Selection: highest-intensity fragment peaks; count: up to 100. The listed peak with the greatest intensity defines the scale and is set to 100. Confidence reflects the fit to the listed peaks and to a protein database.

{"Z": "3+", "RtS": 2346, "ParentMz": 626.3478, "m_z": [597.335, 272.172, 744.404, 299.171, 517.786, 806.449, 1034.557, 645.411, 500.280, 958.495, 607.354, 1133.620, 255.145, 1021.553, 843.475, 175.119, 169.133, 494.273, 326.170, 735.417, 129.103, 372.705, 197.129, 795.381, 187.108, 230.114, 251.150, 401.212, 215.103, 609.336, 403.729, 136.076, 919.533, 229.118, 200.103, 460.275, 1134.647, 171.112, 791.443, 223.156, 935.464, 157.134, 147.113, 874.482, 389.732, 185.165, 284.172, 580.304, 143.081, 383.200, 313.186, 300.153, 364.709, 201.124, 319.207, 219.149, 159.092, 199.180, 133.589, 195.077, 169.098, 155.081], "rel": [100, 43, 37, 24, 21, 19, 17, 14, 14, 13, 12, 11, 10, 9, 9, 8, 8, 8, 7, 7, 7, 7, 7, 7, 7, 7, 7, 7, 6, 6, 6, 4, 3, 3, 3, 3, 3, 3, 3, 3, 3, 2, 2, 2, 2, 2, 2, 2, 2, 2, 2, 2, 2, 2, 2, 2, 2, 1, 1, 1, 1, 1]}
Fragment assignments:
m/z 175.119: y1
m/z 272.172: y2
m/z 401.212: y3
m/z 500.280: y4
m/z 597.335: y5
m/z 299.171: y5^2
m/z 744.404: y6
m/z 372.705: y6^2
m/z 843.475: y7
m/z 958.495: y8
m/z 494.273: b4
m/z 607.354: b5
m/z 735.417: b7
m/z 806.449: b8
m/z 403.729: b8^2
m/z 919.533: b9
m/z 460.275: b9^2
m/z 1034.557: b10
m/z 517.786: b10^2
m/z 1133.620: b11
m/z 255.145: y2-17
m/z 383.200: y3-18
m/z 580.304: y5-17
m/z 143.081: int(AA)
m/z 169.133: int(PV-28)
m/z 171.112: int(IG)
m/z 187.108: int(DV-28)
m/z 197.129: int(PV)
m/z 200.103: int(GAA)
m/z 201.124: int(ID-28)
m/z 215.103: int(DV)
m/z 223.156: int(HL-28)
m/z 229.118: int(ID)
m/z 251.150: int(HL)
m/z 300.153: int(AID)
m/z 313.186: int(IGAA)
m/z 326.170: int(PVE)
What it could be:
* DKHLIGAAIDVFPVEPR (0.99)
Mods: none | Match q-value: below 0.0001 | Order taken from the database: D1-L4, G6-A7

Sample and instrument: Protein cleavage by trypsin. Acquisition instrument: Q Exactive.